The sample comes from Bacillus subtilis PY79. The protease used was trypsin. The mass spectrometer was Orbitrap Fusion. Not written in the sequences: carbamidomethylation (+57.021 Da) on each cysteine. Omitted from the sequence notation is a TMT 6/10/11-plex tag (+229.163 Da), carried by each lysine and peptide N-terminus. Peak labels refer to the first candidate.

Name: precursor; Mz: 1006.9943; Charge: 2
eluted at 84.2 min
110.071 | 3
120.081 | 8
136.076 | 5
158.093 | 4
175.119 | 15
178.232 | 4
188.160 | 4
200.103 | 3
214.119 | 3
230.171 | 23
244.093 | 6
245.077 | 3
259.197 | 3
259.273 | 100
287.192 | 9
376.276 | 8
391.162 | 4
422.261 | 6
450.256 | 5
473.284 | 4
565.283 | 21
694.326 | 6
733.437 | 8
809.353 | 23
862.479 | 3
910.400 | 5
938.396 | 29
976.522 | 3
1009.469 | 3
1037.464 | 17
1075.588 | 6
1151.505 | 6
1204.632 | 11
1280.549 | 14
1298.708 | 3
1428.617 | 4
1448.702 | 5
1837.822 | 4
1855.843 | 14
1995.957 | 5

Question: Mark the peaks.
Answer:
175.119	y1 +R
473.284	y4 +AQV
733.437	y6 +FL
862.479	y7 +E
976.522	y8 +N
1075.588	y9 +V
1204.632	y10 +E
1448.702	y12 +ED
287.192	b1 +G
450.256	b2 +Y
565.283	b3 +D
694.326	b4 +E
809.353	b5 +D
938.396	b6 +E
1037.464	b7 +V
1151.505	b8 +N
1280.549	b9 +E
158.093	y1-NH3
259.197	a1
422.261	a2
910.400	a6
1009.469	a7
200.103	int(AQ)
214.119	int(VN)
244.093	int(NE)
245.077	int(DE)
391.162	int(NEF)
120.081	imm(F)
136.076	imm(Y)
230.171	tag ion

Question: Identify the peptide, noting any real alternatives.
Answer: GYDEDEVNEFLAQVR
Confidence: 99%

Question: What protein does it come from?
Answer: Septum site-determining protein DivIVA (divIVA, P71021), residues 19 to 33.

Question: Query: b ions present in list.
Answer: b1, b2, b3, b4, b5, b6, b7, b8 and b9.

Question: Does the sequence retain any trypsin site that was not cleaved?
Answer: None were missed.

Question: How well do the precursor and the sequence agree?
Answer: From the calculated m/z, 1006.9918, an error of +2.5 ppm follows.